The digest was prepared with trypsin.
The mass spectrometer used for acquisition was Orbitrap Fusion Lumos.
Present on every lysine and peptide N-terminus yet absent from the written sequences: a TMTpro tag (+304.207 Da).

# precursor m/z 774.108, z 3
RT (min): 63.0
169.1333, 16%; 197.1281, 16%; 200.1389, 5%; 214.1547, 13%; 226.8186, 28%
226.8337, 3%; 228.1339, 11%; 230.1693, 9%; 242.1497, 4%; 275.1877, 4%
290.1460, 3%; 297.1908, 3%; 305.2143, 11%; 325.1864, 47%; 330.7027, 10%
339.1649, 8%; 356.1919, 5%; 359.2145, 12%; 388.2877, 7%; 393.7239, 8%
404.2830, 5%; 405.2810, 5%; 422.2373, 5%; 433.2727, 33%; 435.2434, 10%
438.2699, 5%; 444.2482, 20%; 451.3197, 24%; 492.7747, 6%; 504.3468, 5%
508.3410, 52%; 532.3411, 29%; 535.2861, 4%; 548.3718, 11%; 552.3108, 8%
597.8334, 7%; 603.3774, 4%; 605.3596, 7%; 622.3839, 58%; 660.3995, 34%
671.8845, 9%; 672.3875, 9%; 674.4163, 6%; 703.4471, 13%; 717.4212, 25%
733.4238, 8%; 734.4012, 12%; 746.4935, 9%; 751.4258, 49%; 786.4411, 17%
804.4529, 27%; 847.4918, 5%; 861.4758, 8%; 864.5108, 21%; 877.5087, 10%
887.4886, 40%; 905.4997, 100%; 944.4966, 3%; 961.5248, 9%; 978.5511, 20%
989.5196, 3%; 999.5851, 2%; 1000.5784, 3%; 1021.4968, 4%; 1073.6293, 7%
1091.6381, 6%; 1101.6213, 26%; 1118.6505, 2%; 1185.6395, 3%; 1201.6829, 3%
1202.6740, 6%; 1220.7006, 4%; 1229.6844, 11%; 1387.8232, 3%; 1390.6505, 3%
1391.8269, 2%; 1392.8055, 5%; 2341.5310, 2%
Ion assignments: y1 +K at 451.3197, y2 +G at 508.3410, y3 +N at 622.3839, y4 +E at 751.4258, y5 +L at 864.5108, y6 +N at 978.5511, y7 +L at 1091.6381, b1 +Q at 433.2727, b2 +V at 532.3411, b3 +Q at 660.3995, b4 +G at 717.4212, b5 +S at 804.4529, b6 +T at 905.4997, b8 +PV at 1101.6213, b9 +Q at 1229.6844, y3-NH3 at 605.3596, y4-NH3 at 734.4012, y5-NH3 at 847.4918, y6-NH3 at 961.5248, y7-H2O at 1073.6293, y8-H2O at 1201.6829, y8-NH3 at 1202.6740, b5-H2O at 786.4411, b6-H2O at 887.4886, a1 at 405.2810, a2 at 504.3468, a6 at 877.5087, internal PV-CO at 169.1333, internal PV at 197.1281, internal VQ-CO at 200.1389, internal QL-CO at 214.1547, internal VQ at 228.1339, internal QL at 242.1497, internal PVQ at 325.1864, internal QLN at 356.1919, internal PVQL at 438.2699, internal PVQLN at 552.3108, whole tag at 305.2143
Best hit: QVQGSTPVQLNLENGK
Probability correct: 99%
Modifications: only the fixed ones
Backbone bonds with an ion: 14 of 15
Residues the ladder does not order: P7-V8